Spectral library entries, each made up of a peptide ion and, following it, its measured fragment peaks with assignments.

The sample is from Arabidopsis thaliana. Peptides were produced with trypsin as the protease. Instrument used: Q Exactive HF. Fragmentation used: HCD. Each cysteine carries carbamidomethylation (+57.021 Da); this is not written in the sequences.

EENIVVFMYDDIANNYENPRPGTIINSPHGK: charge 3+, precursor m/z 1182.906
1) 200.1393: 19 (int(NI-CO))
2) 228.1347: 12 (int(NI))
3) 241.0814: 19 (b2-H2O)
4) 259.0921: 20 (b2)
5) 301.9443: 9
6) 327.2019: 18 (int(NIV))
7) 355.1247: 66 (b3-H2O)
8) 357.1772: 8 (int(ENI))
9) 373.1354: 100 (b3)
10) 385.1732: 6
11) 423.1879: 7
12) 426.2735: 7 (int(NIVV))
13) 438.2440: 19 (y4)
14) 439.2229: 7
15) 440.2142: 52
16) 441.2114: 12
17) 456.2446: 9 (int(ENIV))
18) 458.2243: 44 (a4)
19) 468.2091: 44 (b4-H2O)
20) 472.2009: 9
21) 486.2197: 79 (b4)
22) 522.2560: 6
23) 525.2815: 6 (y5)
24) 540.2657: 13
25) 557.2932: 18 (a5)
26) 567.2775: 26 (b5-H2O)
27) 568.2662: 20 (b5-NH3)
28) 571.2740: 7
29) 585.2884: 62 (b5)
30) 639.3314: 13
31) 666.3467: 12 (b6-H2O)
32) 667.3314: 17 (b6-NH3)
33) 682.2742: 8
34) 684.3594: 29 (b6)
35) 687.3844: 13 (y13^2+)
36) 687.8944: 10
37) 732.3568: 6
38) 744.4066: 8 (y14^2+)
39) 813.4095: 6 (b7-H2O)
40) 814.4056: 7 (b7-NH3)
41) 831.4248: 12 (b7)
42) 947.4827: 6 (y17^2+)
43) 962.4642: 6 (b8)
44) 1004.5090: 11 (y18^2+)
45) 1004.9980: 11
46) 1040.0250: 24 (y19^2+)
47) 1096.5631: 16 (y20^2+)
48) 1120.6014: 8 (y11)
49) 1154.0857: 21 (y21^2+)
50) 1211.5938: 26 (y22^2+)
51) 1284.6090: 7 (y23-NH3^2+)
52) 1293.1195: 37 (y23^2+)
53) 1350.1150: 5
54) 1350.6394: 7
55) 1358.6410: 41 (y24^2+)
56) 1373.7639: 8 (y13)
57) 1423.6946: 12
58) 1424.1359: 11
59) 1424.6687: 9
60) 1432.1793: 77 (y25^2+)
61) 1473.2111: 6 (y26-NH3^2+)
62) 1481.7129: 55 (y26^2+)
63) 1487.7942: 6 (y14)
64) 1531.2466: 31 (y27^2+)
How sure: secure, 99%

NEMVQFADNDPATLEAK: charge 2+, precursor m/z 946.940
1) 104.0529: 9 (imm M)
2) 117.3754: 10
3) 129.1020: 7 (y1-H2O)
4) 147.1129: 13 (y1)
5) 218.1505: 30 (y2)
6) 228.1347: 8 (int(VQ))
7) 237.5769: 9
8) 244.0933: 74 (b2)
9) 281.8973: 7
10) 302.0947: 91
11) 329.1844: 7 (y3-H2O)
12) 347.1368: 12 (a3)
13) 375.1333: 100 (b3)
14) 460.2742: 10 (y4)
15) 474.2000: 41 (b4)
16) 729.3986: 49
17) 730.4147: 9
18) 795.3846: 14
19) 1073.4937: 17 (y10)
20) 1144.5468: 54 (y11)
21) 1224.6372: 9
22) 1291.6296: 49 (y12)
23) 1292.6171: 25
24) 1402.6658: 11 (y13-NH3)
25) 1419.6711: 42 (y13)
26) 1603.0725: 9
How sure: secure, 99%